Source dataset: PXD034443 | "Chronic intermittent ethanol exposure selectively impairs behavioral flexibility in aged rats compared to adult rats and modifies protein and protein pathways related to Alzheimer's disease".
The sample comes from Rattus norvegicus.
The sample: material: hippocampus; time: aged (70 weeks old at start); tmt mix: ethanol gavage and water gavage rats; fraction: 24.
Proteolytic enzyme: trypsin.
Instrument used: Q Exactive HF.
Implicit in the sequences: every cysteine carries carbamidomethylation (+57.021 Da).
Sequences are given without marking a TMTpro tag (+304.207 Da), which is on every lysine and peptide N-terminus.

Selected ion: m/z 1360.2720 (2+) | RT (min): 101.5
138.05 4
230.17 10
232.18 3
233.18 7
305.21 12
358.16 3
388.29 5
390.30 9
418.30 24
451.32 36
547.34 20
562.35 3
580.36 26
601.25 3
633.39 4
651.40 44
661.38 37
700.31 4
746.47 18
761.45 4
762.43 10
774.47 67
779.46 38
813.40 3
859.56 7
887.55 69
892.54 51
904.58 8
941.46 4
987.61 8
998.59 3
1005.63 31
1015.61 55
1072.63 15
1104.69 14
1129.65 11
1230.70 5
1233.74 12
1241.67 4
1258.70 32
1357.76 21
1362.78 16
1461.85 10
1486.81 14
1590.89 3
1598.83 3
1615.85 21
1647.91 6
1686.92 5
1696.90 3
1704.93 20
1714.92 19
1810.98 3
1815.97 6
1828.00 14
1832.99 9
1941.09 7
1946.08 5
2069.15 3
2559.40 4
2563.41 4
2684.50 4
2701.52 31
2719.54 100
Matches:
1. LENLLQGGEVEEVILQAEK - secure
Calculated mass: 2718.5301 Da | Precursor error: -0.2 ppm | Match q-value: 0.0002 | Residues whose order the peaks leave open: none
Fragment ions:
305.21: tag ion
358.16: EVE internal
390.30: a1+
418.30: b1+
451.32: y1+
547.34: b2+
562.35: y2-H2O+
580.36: y2+
633.39: a3+
651.40: y3+
661.38: b3+
746.47: a4+
761.45: y4-H2O+
762.43: y4-NH3+
774.47: b4+
779.46: y4+
859.56: a5+
887.55: b5+
892.54: y5+
987.61: y6-H2O+
998.59: b6-NH3+
1005.63: y6+
1015.61: b6+
1072.63: b7+
1104.69: y7+
1129.65: b8+
1230.70: a9+
1233.74: y8+
1241.67: b9-NH3+
1258.70: b9+
1357.76: b10+
1362.78: y9+
1461.85: y10+
1486.81: b11+
1590.89: y11+
1598.83: b12-NH3+
1615.85: b12+
1647.91: y12+
1686.92: y13-H2O+
1696.90: b13-H2O+
1704.93: y13+
1714.92: b13+
1810.98: b14-NH3+
1815.97: y14-NH3+
1828.00: b14+
1832.99: y14+
1941.09: b15+
1946.08: y15+
2069.15: b16+
2719.54: p+